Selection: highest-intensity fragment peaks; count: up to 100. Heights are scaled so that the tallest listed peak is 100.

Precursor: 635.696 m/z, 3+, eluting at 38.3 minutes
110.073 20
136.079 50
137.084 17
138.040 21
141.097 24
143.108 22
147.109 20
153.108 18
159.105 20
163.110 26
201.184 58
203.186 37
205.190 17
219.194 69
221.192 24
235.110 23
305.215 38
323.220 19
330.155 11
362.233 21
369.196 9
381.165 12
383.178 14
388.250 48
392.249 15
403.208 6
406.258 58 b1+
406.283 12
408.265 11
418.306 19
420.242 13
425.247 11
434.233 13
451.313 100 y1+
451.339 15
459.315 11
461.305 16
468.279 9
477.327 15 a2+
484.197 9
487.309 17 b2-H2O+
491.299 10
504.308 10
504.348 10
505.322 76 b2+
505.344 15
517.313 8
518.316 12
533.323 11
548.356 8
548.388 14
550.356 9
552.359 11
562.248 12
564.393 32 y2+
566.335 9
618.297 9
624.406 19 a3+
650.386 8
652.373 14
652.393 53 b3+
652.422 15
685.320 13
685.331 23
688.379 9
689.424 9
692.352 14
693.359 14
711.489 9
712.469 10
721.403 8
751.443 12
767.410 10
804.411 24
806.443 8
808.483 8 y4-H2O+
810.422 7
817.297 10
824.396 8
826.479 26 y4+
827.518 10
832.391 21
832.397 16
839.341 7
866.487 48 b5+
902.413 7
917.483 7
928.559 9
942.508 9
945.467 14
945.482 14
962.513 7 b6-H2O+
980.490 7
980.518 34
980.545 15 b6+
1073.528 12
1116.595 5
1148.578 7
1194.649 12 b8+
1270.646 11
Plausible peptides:
1. (itraq8)-TVFVDNVDFLK(itraq8), firm
Intensity explained: 26%
Cleavages seen: 9 of 10
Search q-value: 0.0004
Taxon: Arachis hypogaea
Observed mass: 1904.066 Da
Stretches of unproven order: V4-D5

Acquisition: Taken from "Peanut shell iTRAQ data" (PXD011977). Organism of origin: Arachis hypogaea. Peptides were generated by digestion with trypsin. Mass spectrometer used: TripleTOF 5600.